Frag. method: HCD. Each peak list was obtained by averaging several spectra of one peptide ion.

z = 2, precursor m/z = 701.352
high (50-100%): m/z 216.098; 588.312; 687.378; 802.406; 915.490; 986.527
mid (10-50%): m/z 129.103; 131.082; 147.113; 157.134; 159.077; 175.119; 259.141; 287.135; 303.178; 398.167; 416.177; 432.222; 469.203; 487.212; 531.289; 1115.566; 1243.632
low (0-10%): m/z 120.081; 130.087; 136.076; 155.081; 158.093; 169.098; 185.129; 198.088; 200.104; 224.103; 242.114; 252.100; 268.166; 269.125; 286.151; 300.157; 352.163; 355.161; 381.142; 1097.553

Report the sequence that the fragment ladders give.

For the precursor at m/z 701.352 in charge state 2+, the neutral mass is 1400.689 Da.

y fragments, read from the C-terminus, starting with one water and one proton (19.018):
y1 175.119: +156.101 = R
y2 303.178: +128.059 = Q
y3 432.222: +129.044 = E
y4 531.289: +99.067 = V
y5 588.312: +57.023 = G
y6 687.378: +99.066 = V
y7 802.406: +115.028 = D
y8 915.490: +113.084 = L/I
y9 986.527: +71.037 = A
y10 1115.566: +129.039 = E
y? 1243.632: +128.066 = maybe Q, or A + G; order not shown
Taking the last y ion from MH+ leaves 158.06 = maybe A + S, or G + T; order not shown

b series read N-terminus first; origin at a proton (1.007):
b2 159.077: +158.070 = maybe A + S, or G + T; order not shown
b3 216.098: +57.021 = G
b4 287.135: +71.037 = A
b5 416.177: +129.042 = E
b6 487.212: +71.035 = A

Putting the steps together: [158.070 Da]GAEALDVGVEQR. This is not a full sequence. Leu and Ile weigh the same, so both are written L.

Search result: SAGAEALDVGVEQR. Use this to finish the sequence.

158.070 Da is SA, whose residues add up to 158.069.
Total: 1400.690 Da calculated, 1400.689 Da from the precursor.

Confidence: firm, 99%
Peaks accounted for: 175.12: y1; 303.18: y2; 432.22: y3; 531.29: y4; 588.31: y5; 687.38: y6; 802.41: y7; 915.49: y8; 986.53: y9; 1115.57: y10; 1243.63: y12; 159.08: b2; 216.10: b3; 287.14: b4; 416.18: b5; 487.21: b6; 158.09: y1-NH3; 286.15: y2-NH3; 1097.55: y10-H2O; 198.09: b3-H2O; 269.13: b4-H2O; 398.17: b5-H2O; 469.20: b6-H2O; 131.08: a2; 259.14: a4; 157.13: int AL-CO; 185.13: int AL; 200.10: int AGA; 300.16: int ALD